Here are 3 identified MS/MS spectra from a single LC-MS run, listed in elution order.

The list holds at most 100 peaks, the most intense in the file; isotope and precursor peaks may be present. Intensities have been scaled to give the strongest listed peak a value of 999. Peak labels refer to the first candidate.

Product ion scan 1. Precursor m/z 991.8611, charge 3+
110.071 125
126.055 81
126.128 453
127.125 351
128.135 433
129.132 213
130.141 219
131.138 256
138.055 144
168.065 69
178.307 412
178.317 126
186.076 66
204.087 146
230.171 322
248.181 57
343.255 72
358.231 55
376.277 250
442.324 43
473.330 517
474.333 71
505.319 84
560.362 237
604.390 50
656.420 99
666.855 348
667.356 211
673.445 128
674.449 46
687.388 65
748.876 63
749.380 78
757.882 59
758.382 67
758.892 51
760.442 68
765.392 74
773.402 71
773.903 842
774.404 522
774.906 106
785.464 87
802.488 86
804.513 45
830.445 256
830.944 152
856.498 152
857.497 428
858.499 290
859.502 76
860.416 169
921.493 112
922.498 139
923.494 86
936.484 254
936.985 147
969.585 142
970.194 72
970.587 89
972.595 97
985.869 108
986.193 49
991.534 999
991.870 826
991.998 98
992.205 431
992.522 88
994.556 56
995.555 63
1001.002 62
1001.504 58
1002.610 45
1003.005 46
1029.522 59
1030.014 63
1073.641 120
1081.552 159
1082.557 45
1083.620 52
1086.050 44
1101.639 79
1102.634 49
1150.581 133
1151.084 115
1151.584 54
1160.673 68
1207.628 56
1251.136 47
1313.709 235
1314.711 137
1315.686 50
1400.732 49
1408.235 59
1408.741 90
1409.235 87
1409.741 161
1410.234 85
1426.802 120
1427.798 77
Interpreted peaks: y1 at 376.28; y2 at 473.33; y3 at 560.36; y4 at 673.45; y5 at 802.49; y7 at 972.60; y8 at 1101.64; y10 at 1313.71; y11 at 1426.80; b1 at 358.23; b5 at 860.42; b7^2+ at 666.86; b9^2+ at 773.90; b10^2+ at 830.45; b12^2+ at 936.48; b13^2+ at 1001.00; b14^2+ at 1029.52; b15^2+ at 1086.05; b16^2+ at 1150.58; y4-17 at 656.42; y5-17 at 785.46; y8-18 at 1083.62; b7-17 at 1315.69; b9-17^2+ at 765.39; parent-17^3+ at 985.87; parent^3+ at 991.53; DK(tmt)DV internal at 687.39; cleaved tag at 230.17; reporter at 126.13; reporter at 127.13; reporter at 128.14; reporter at 129.13; reporter at 130.14; reporter at 131.14; y2 isotope at 474.33; b7^2+ isotope at 667.36; y4 isotope at 674.45; b9^2+ isotope at 774.40; b9^2+ 2nd isotope at 774.91; b10^2+ isotope at 830.94; b12^2+ isotope at 936.99; parent^3+ isotope at 991.87; parent^3+ 2nd isotope at 992.21; b13^2+ isotope at 1001.50; y8 isotope at 1102.63; b16^2+ isotope at 1151.08; b16^2+ 2nd isotope at 1151.58; y10 isotope at 1314.71; y11 isotope at 1427.80
Top hit: (tmt)-QC(cam)NLDK(tmt)DVDLPDEGLELSPK(tmt) isolated at M+1 (90%)

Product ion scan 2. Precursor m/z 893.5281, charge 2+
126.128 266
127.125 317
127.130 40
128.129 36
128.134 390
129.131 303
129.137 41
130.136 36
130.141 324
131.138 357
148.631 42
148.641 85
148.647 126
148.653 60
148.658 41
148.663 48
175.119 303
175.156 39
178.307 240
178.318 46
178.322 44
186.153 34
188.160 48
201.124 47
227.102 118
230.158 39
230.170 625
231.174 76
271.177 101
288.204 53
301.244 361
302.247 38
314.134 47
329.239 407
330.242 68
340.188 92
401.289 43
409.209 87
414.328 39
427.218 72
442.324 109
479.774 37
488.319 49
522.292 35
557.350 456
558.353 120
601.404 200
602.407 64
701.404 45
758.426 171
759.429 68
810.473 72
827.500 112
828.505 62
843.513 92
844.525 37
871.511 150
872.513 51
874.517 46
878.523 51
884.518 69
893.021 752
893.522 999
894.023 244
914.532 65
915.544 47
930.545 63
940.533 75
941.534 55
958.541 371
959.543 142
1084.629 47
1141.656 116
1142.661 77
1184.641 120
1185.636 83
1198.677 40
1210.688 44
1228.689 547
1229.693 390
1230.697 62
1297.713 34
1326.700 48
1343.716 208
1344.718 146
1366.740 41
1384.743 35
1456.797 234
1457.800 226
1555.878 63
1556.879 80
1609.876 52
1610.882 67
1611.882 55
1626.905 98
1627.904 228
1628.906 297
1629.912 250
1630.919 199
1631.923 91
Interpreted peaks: y1 at 175.12; y2 at 288.20; y3 at 401.29; y4 at 488.32; y5 at 601.40; y7 at 827.50; y8 at 914.53; y10 at 1084.63; y11 at 1141.66; y12 at 1228.69; y13 at 1343.72; y14 at 1456.80; b1 at 329.24; b2 at 442.32; b3 at 557.35; b5 at 701.40; b6 at 758.43; b7 at 871.51; b8 at 958.54; b10 at 1184.64; b11 at 1297.71; b12 at 1384.74; y2-17 at 271.18; y7-17 at 810.47; y12-18 at 1210.69; y13-17 at 1326.70; b8-18 at 940.53; b12-18 at 1366.74; a1 at 301.24; a2 at 414.33; a7 at 843.51; a8 at 930.55; parent^2+ at 893.02; LS internal at 201.12; PE internal at 227.10; SPE internal at 314.13; PEL internal at 340.19; LSPE internal at 427.22; cleaved tag at 230.17; reporter at 126.13; reporter at 127.13; reporter at 127.13; reporter at 128.13; reporter at 128.13; reporter at 129.13; reporter at 129.14; reporter at 130.14; reporter at 130.14; reporter at 131.14; cleaved tag isotope at 231.17; a1 isotope at 302.25; b1 isotope at 330.24; b3 isotope at 558.35; y5 isotope at 602.41; b6 isotope at 759.43; y7 isotope at 828.51; b7 isotope at 872.51; parent^2+ isotope at 893.52; parent^2+ 2nd isotope at 894.02; b8-18 isotope at 941.53; b8 isotope at 959.54; y11 isotope at 1142.66; b10 isotope at 1185.64; y12 isotope at 1229.69; y12 2nd isotope at 1230.70; y13 isotope at 1344.72; y14 isotope at 1457.80
Top hit: (tmt)-VLDSGGLSPELSILR isolated at M+1 (90%)

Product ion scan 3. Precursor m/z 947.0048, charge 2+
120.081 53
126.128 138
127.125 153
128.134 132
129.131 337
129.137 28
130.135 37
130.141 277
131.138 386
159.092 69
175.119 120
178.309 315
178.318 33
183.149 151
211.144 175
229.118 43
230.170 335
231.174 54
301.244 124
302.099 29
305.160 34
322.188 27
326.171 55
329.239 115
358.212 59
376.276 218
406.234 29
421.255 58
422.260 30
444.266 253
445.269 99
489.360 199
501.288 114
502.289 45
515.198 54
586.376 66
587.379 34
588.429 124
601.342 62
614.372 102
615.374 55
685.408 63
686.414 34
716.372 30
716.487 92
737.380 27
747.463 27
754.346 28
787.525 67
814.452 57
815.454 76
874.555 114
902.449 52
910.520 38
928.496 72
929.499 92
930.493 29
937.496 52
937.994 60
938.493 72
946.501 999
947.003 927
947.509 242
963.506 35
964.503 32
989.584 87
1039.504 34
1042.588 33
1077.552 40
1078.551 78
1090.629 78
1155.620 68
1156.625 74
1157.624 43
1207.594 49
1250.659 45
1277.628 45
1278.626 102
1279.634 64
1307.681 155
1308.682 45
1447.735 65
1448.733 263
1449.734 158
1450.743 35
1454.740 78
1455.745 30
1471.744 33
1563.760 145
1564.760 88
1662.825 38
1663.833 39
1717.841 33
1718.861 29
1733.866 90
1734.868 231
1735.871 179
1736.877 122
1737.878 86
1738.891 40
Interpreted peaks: y1 at 175.12; y2 at 322.19; y3 at 421.26; y7 at 963.51; y8 at 1077.55; y10 at 1277.63; y12 at 1447.74; b1 at 329.24; b2 at 444.27; b3 at 501.29; b4 at 614.37; b5 at 685.41; b6 at 814.45; b7 at 928.50; b9 at 1155.62; y2-17 at 305.16; a1 at 301.24; a4 at 586.38; parent-17^2+ at 937.50; imm F at 120.08; imm W at 159.09; cleaved tag at 230.17; reporter at 126.13; reporter at 127.13; reporter at 128.13; reporter at 129.13; reporter at 129.14; reporter at 130.14; reporter at 130.14; reporter at 131.14; cleaved tag isotope at 231.17; y3 isotope at 422.26; b2 isotope at 445.27; b3 isotope at 502.29; a4 isotope at 587.38; b4 isotope at 615.37; b5 isotope at 686.41; b6 isotope at 815.45; b7 isotope at 929.50; parent-17^2+ isotope at 937.99; parent-17^2+ 2nd isotope at 938.49; y7 isotope at 964.50; y8 isotope at 1078.55; b9 isotope at 1156.63; b9 2nd isotope at 1157.62; y10 isotope at 1278.63; y10 2nd isotope at 1279.63; y12 isotope at 1448.73; y12 2nd isotope at 1449.73; y12 3rd isotope at 1450.74
Top hit: (tmt)-VDGIAENLNWEVFR isolated at M+2 (98%)

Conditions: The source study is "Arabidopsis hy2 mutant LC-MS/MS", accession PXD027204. Derived from Arabidopsis thaliana. Recorded for this sample: strain: Col-4; material: seedlings; genotype: wild type; medium: half-strength Murashige and Skoog, 1% sucrose, agar; fraction: 5. enzyme=trypsin. Spectra were acquired by HCD fragmentation; the instrument was Orbitrap Fusion Lumos.